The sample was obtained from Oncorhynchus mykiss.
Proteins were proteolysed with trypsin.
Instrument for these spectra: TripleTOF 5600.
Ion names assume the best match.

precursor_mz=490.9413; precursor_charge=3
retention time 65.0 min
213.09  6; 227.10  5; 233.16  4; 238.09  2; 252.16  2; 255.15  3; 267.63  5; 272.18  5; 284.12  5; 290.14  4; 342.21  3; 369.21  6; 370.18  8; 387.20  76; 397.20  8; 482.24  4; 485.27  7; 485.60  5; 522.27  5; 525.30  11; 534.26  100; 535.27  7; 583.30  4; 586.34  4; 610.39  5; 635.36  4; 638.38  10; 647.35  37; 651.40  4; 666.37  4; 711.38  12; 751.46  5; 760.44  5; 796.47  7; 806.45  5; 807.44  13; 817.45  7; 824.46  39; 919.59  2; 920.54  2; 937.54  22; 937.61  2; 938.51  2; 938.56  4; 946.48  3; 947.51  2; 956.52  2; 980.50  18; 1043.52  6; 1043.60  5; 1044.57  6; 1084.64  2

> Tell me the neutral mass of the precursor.
The expression (m/z − 1.00728) × 3 evaluates to 1469.802 Da.

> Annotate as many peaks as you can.
290.14 [y2] | 387.20 [y3] | 534.26 [y4] | 267.63 [y4^2] | 647.35 [y5] | 760.44 [y6] | 817.45 [y7] | 711.38 [b6] | 824.46 [b7] | 937.54 [b8] | 370.18 [y3-NH3] | 806.45 [b7-H2O] | 807.44 [b7-NH3] | 920.54 [b8-NH3] | 272.18 [a2] | 796.47 [a7] | 485.27 [precursor-NH3^3] | 284.12 [internal PEG]

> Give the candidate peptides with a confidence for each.
WLKPEGLIFPDR [0.99]

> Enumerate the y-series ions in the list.
y2, y3, y4, y5, y6 and y7.

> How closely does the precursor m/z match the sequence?
m/z (calc) = 490.9416; error = -0.7 ppm.

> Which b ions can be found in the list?
b6, b7 and b8.